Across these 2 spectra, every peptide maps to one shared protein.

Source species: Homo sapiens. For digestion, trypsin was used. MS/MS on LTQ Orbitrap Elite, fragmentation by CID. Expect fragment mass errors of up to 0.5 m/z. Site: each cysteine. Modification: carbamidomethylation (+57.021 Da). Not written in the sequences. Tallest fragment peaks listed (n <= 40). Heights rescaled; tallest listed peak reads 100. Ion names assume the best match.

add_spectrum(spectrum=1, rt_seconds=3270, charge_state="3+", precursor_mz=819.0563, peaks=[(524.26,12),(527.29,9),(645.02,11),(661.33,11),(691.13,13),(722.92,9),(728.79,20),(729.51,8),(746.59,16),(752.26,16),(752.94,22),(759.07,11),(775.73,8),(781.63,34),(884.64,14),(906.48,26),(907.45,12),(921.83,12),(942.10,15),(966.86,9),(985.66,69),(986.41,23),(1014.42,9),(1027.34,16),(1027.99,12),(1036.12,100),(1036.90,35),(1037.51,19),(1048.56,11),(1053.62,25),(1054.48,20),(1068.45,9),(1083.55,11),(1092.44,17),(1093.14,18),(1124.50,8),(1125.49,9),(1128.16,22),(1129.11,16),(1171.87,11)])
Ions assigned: 524.26 is y3; 661.33 is y4; 906.48 is y7; 1053.62 is y8; 527.29 is y8^2+; 1124.50 is y9; 759.07 is y13^2+; 884.64 is y15^2+; 942.10 is y16^2+; 985.66 is y17^2+; 1036.12 is y18^2+; 1092.44 is y19^2+; 1128.16 is y20^2+; 1171.87 is y21^2+; 781.63 is y21^3+; 966.86 is b19^2+; 775.73 is b15^2+ or y21-18^3+; 907.45 is y7 isotope; 1054.48 is y8 isotope
Interpretation: LSALTSDNHGATYAFSGTHYWR
Match probability: 99%

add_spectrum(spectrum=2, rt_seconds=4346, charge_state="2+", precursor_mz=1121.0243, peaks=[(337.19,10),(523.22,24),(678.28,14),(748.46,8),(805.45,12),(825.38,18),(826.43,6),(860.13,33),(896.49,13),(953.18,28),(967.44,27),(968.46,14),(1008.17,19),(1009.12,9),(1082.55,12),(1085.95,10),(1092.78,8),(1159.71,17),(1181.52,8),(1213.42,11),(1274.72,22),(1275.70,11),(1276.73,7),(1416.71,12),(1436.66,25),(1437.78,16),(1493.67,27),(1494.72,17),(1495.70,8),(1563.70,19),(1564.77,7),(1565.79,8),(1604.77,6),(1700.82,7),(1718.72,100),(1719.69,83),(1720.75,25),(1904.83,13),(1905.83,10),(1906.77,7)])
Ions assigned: 678.28 is y5; 825.38 is y6; 896.49 is y7; 967.44 is y8; 1082.55 is y9; 1181.52 is y10; 1436.66 is y13; 1493.67 is y14; 1718.72 is y16; 860.13 is y16^2+; 1904.83 is y17; 953.18 is y17^2+; 1085.95 is y19^2+; 337.19 is b3; 523.22 is b4; 748.46 is b6; 805.45 is b7; 1159.71 is b11; 1274.72 is b12; 1416.71 is b14; 1563.70 is b15; 1604.77 is y15-17; 1700.82 is y16-18; 1008.17 is y18-18^2+; 826.43 is y6 isotope; 968.46 is y8 isotope; 1275.70 is b12 isotope; 1437.78 is y13 isotope; 1494.72 is y14 isotope; 1564.77 is b15 isotope; 1719.69 is y16 isotope; 1905.83 is y17 isotope
Interpretation: AHQWPQGPSAVDAAFSWEEK
Match probability: 99%

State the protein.
Hemopexin (HPX, P02790).

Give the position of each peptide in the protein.
LSALTSDNHGATYAFSGTHYWR (263-284), AHQWPQGPSAVDAAFSWEEK (298-317).

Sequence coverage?
42 of 462 amino acid residues (9%).